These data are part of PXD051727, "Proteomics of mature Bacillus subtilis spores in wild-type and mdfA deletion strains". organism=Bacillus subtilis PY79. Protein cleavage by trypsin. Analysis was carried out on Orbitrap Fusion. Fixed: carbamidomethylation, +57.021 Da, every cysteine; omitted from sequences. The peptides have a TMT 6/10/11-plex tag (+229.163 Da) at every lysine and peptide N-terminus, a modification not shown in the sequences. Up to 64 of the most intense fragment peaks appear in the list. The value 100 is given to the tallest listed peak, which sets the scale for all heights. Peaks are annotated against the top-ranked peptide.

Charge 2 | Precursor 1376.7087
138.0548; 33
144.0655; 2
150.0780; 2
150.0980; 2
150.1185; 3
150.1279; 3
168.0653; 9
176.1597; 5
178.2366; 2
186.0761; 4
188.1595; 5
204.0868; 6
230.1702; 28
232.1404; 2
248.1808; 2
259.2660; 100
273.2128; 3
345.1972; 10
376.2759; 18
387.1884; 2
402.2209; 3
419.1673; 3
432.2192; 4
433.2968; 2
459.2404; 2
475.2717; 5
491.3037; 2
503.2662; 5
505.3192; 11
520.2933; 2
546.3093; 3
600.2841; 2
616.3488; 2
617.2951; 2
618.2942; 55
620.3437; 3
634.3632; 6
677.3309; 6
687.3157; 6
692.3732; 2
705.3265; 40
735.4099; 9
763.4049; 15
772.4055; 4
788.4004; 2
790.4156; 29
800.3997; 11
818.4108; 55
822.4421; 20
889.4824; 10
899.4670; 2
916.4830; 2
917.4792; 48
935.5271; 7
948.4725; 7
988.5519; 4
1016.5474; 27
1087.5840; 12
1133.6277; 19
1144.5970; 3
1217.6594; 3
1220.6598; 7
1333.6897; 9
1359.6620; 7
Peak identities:
376.2759: y1 +K
505.3192: y2 +E
634.3632: y3 +E
735.4099: y4 +T
822.4421: y5 +S
935.5271: y6 +L
1133.6277: y8 +PT
1220.6598: y9 +S
345.1972: b1 +N[Deamidated]
402.2209: b2 +G
503.2662: b3 +T
618.2942: b4 +D
705.3265: b5 +S
818.4108: b6 +L
917.4792: b7 +V
1016.5474: b8 +V
1087.5840: b9 +A
1144.5970: b10 +G
616.3488: y3-H2O
600.2841: b4-H2O
687.3157: b5-H2O
800.3997: b6-H2O
899.4670: b7-H2O
475.2717: a3
677.3309: a5
790.4156: a6
889.4824: a7
988.5519: a8
230.1702: tag ion
Candidate: N[Deamidated]GTDSLVVAGTTGESPTLSTEEK
Est. probability: 0.99
Next best: none
Mods: deamidation on N1
Molecular formula: C110[13C]8H196N26[15N]2O46
Explained intensity: 64%
From protein: 4-hydroxy-tetrahydrodipicolinate synthase (dapA, Q04796)
Measured neutral mass: 2751.403 Da
Stretches of unproven order: T11-E14, P16-T17